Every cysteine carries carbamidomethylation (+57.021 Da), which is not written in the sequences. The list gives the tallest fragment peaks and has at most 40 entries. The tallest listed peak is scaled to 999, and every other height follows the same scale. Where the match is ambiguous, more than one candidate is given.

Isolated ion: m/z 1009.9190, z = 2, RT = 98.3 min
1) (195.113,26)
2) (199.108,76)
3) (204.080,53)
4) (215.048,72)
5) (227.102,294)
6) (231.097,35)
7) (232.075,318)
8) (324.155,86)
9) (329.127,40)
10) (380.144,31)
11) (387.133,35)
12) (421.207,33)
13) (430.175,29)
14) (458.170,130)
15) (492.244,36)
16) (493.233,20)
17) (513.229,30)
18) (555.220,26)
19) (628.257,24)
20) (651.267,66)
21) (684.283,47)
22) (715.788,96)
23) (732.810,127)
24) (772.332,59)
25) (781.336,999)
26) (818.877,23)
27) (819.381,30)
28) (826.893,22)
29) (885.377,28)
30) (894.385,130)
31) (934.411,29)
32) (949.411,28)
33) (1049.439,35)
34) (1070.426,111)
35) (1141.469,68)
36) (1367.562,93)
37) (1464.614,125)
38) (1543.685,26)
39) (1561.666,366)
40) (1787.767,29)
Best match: ACPEPPPEAPTEDDHDEL [99%]
Modifications: only the fixed ones
Share of listed intensity explained: 89%
Protein match: Glucosidase 2 subunit beta (PRKCSH, P14314)
Location: 511-528
Neutral mass: 2017.823 Da
Order taken from the database: A1-C2, P7-E8, P10-D13, H15-L18
Assignments: [(195.113, "int. PP"), (199.108, "int. PT"), (204.080, "a2"), (227.102, "int. PE"), (231.097, "int. TE"), (232.075, "b2"), (324.155, "int. PEP"), (329.127, "b3"), (387.133, "int. CPE"), (421.207, "int. PEPP"), (430.175, "a4"), (458.170, "b4"), (492.244, "int. PPPEA"), (513.229, "y4"), (555.220, "b5"), (628.257, "y5"), (684.283, "y12 2+"), (732.810, "y13 2+"), (772.332, "y14-H2O 2+"), (781.336, "y14 2+"), (885.377, "y16-H2O 2+"), (894.385, "y16 2+"), (949.411, "b9"), (1070.426, "y9"), (1141.469, "y10"), (1367.562, "y12"), (1464.614, "y13"), (1561.666, "y14"), (1787.767, "y16")]

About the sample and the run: Sample from Homo sapiens. The sample: material: prostate tissue, FFPE radical prostatectomy; extract: whole cell protein extract, FASP digest; method: super-SILAC spike-in, SAX fractionation, Q Exactive. Fragmentation | HCD.